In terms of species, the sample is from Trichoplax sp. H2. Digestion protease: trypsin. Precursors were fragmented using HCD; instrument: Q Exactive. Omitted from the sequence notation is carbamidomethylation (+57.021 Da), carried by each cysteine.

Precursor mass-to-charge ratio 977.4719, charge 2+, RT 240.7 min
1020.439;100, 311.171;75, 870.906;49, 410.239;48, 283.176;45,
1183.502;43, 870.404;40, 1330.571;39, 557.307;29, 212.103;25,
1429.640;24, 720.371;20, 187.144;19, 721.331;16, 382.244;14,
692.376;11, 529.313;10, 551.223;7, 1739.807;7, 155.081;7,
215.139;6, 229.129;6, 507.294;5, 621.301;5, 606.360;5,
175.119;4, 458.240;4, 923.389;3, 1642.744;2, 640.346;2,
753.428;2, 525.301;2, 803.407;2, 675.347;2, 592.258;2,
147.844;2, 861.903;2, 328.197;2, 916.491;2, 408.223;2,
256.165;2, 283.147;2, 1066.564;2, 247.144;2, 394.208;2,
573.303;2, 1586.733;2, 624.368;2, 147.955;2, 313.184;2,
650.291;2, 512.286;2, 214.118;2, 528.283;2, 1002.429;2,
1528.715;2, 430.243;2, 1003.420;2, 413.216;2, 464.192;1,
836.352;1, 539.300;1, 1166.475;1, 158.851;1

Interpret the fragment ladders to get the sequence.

Precursor neutral mass is 1952.929 Da (m/z 977.4719, charge state 2+).

The y ladder begins at 19.018 (water plus a proton) and is read from the C-terminus:
y1 175.119: +156.101 = R
y3 464.192: +289.073 = a gap that could be C(+57.02) + E
y4 551.223: +87.031 = S
y5 650.291: +99.068 = V
y6 721.331: +71.040 = A
y7 836.352: +115.021 = D
y8 923.389: +87.037 = S
y9 1020.439: +97.050 = P
y10 1183.502: +163.063 = Y
y11 1330.571: +147.069 = F
y12 1429.640: +99.069 = V
y13 1528.715: +99.075 = V
y ion 1642.744: +114.029 = a gap consistent with N, or G + G
y ion 1739.807: +97.063 = P
Subtracting the last y ion from MH+: 214.13 = a gap that could be L/I + T

Beginning at a proton (1.007), read the b ions from the N-terminus:
b2 215.139: +214.132 = a gap that could be L/I + T
b ion 525.301: +310.162 = residues left unassigned
b ion 624.368: +99.067 = V

From these steps alone: [214.132]P[114.029]VVFYPSDAVS[289.073]R.

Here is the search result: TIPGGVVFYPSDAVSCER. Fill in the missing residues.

214.132 Da is TI, whose residues add up to 214.132.
114.029 Da is GG, whose residues add up to 114.043.
289.073 Da is C(+57.02)E, whose residues add up to 289.073.
Peptide mass: 1952.930 Da (calculated).

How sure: 99%
Peak annotations:
int(PG): 155.081
y1: 175.119
a2: 187.144
int(PGG): 212.103
int(GGV): 214.118
b2: 215.139
int(VF): 247.144
int(GVV): 256.165
int(PGGV): 311.171
int(GGVV): 313.184
b5-H2O: 408.223
int(PGGVV): 410.239
y3: 464.192
b6-H2O: 507.294
b6: 525.301
y4: 551.223
int(PGGVVF): 557.307
y10 2+: 592.258
b7-H2O: 606.360
b7: 624.368
y5: 650.291
y6: 721.331
b8-H2O: 753.428
y7: 836.352
y16 2+: 870.404
y16 2+ M+1: 870.906
b9-H2O: 916.491
y8: 923.389
y9-H2O: 1002.429
y9-NH3: 1003.420
y9: 1020.439
y10-NH3: 1166.475
y10: 1183.502
y11: 1330.571
y12: 1429.640
y13: 1528.715
y15: 1642.744
y16: 1739.807